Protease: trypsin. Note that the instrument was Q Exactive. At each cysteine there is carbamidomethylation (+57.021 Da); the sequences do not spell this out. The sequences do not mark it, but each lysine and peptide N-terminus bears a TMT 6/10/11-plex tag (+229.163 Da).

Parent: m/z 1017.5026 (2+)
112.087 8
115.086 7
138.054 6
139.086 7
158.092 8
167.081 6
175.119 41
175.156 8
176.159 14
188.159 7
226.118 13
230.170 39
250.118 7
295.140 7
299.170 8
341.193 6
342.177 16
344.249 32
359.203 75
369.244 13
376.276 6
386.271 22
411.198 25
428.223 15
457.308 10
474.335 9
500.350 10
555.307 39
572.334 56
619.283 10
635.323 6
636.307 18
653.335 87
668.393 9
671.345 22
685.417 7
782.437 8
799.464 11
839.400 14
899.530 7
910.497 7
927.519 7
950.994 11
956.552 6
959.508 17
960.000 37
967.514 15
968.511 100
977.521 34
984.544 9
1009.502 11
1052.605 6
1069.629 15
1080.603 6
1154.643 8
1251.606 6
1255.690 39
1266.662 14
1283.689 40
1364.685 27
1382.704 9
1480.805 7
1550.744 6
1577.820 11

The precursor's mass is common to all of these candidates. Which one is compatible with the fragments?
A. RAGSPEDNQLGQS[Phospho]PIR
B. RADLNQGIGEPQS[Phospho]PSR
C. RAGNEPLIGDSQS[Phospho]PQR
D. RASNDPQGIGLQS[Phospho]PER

Best fit: B

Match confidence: 99%
Fragment ions: 112.087 = imm R-NH3; 158.092 = y1-NH3; 175.119 = y1; 226.118 = int. PQ; 230.170 = intact tag; 299.170 = int. QGI; 341.193 = y3-H2O; 342.177 = y3-NH3; 359.203 = y3; 386.271 = b1; 428.223 = y4-H3PO4; 457.308 = b2; 555.307 = b3-NH3; 572.334 = b3; 653.335 = y6-H3PO4; 668.393 = b4-NH3; 685.417 = b4; 782.437 = b5-NH3; 799.464 = b5; 839.400 = y8-H3PO4; 899.530 = a6; 910.497 = b6-NH3; 927.519 = b6; 956.552 = a7; 967.514 = b7-NH3; 968.511 = precursor-H3PO4++; 984.544 = b7; 1009.502 = y10-H3PO4; 1080.603 = b8-NH3; 1154.643 = b9; 1251.606 = y12-H3PO4; 1255.690 = a10; 1266.662 = b10-NH3; 1283.689 = b10; 1364.685 = y13-H3PO4; 1550.744 = y15-H3PO4; 1577.820 = b13-H3PO4